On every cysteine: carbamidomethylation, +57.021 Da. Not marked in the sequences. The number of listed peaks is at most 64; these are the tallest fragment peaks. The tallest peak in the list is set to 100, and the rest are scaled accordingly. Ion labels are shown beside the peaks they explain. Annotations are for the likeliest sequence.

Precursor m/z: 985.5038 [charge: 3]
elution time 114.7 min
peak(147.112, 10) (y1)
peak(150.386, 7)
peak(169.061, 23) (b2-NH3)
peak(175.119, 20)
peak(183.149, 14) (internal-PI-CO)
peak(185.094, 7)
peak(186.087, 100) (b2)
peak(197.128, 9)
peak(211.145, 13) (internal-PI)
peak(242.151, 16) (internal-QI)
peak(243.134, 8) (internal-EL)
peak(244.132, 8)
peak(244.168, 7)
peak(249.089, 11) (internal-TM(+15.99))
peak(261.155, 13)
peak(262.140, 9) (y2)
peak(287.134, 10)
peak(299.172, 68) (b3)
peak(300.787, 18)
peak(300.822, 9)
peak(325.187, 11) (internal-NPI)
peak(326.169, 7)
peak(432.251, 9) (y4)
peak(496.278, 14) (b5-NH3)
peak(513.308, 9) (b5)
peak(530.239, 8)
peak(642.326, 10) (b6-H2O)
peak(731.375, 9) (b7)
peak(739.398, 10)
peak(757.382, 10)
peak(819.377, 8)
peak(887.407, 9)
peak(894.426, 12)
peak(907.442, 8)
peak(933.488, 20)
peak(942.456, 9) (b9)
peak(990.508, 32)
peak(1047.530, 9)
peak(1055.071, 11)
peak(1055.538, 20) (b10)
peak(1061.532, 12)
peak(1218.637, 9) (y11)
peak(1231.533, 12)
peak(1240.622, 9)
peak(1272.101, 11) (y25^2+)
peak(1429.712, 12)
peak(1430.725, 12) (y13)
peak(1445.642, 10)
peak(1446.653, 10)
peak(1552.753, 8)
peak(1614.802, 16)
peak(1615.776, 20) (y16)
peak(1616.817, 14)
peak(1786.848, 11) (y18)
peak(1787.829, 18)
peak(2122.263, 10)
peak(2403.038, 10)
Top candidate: GQILTM(+15.99)ANPIIGNGGAPDTTARDELGLN(+0.98)K
Confidence in the match: 80%
Lower-ranked matches: GQILTM(+15.99)ANPIIGN(+0.98)GGAPDTTARDELGLNK, 5%
Too few site-determining ions to place the modification firmly.
From protein: Carbamoyl-phosphate synthase [ammonia], mitochondrial (Cps1, P07756) | Organism: Rattus norvegicus | Measured neutral mass: 2953.490 Da

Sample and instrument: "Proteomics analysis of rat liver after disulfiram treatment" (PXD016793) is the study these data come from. The sample comes from Rattus norvegicus. Conditions of this sample: strain: Sprague-Dawley; material: liver; treatment: none (standard diet alone); dose: 0 mg/kg body weight; medium: standard diet; time: 12 weeks. Cleavage enzyme: trypsin. Acquisition: HCD on Q Exactive.